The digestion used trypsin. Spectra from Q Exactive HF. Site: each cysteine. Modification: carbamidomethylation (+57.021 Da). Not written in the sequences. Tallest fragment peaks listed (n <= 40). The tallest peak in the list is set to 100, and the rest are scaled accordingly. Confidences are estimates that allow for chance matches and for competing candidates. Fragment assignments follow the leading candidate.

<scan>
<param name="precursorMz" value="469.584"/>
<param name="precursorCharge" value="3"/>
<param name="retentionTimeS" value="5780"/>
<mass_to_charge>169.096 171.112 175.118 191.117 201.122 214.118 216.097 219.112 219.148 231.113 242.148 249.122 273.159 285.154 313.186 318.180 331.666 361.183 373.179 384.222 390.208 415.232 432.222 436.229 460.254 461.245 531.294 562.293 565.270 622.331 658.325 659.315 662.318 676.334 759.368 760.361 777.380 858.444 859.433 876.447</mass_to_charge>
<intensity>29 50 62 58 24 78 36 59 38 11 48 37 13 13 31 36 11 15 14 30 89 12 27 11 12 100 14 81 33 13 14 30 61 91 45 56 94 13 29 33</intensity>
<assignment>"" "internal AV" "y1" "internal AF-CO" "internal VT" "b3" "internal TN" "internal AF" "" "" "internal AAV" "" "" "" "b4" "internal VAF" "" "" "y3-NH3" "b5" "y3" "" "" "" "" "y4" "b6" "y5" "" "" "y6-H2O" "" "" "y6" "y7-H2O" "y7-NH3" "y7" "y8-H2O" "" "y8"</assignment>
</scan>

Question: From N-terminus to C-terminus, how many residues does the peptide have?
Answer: 14 residues in total.

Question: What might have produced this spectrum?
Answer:
#1 AAAVAFVTNTASQR - 99%